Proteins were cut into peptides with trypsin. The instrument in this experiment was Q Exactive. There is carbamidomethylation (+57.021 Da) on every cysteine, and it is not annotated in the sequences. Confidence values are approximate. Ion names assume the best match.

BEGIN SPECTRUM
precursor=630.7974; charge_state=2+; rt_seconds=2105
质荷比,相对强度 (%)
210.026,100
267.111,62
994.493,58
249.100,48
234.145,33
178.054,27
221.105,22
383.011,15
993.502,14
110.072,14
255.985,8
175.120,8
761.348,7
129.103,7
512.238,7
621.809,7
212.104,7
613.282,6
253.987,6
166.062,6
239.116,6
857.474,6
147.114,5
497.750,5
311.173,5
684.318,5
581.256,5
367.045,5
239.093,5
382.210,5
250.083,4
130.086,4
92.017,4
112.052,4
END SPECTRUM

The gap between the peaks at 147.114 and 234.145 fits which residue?
For a gap of 87.031, the match is serine (S), with residue mass 87.032.

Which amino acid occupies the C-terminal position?
Lysine, K.

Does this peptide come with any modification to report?
Yep: deamidation on N9.

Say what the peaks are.
m/z 110.072: H immonium
m/z 129.103: y1-H2O
m/z 130.086: y1-NH3
m/z 147.114: y1
m/z 212.104: int PN
m/z 234.145: y2
m/z 239.116: a2
m/z 249.100: b2-H2O
m/z 267.111: b2
m/z 311.173: int PNV
m/z 382.210: int PNVA
m/z 497.750: y9^2
m/z 512.238: y4
m/z 613.282: y5
m/z 684.318: y6
m/z 994.493: y9

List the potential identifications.
EHPNVATYN(+0.98)SK (highly likely, 95%)

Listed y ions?
y1, y2, y4, y5, y6 and y9.

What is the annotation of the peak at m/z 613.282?
m/z 613.282: y5, the last 5 residues (TYNSK), charge 1+.

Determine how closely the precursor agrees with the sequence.
The calculated m/z comes out at 630.7964, for an error of +1.6 ppm.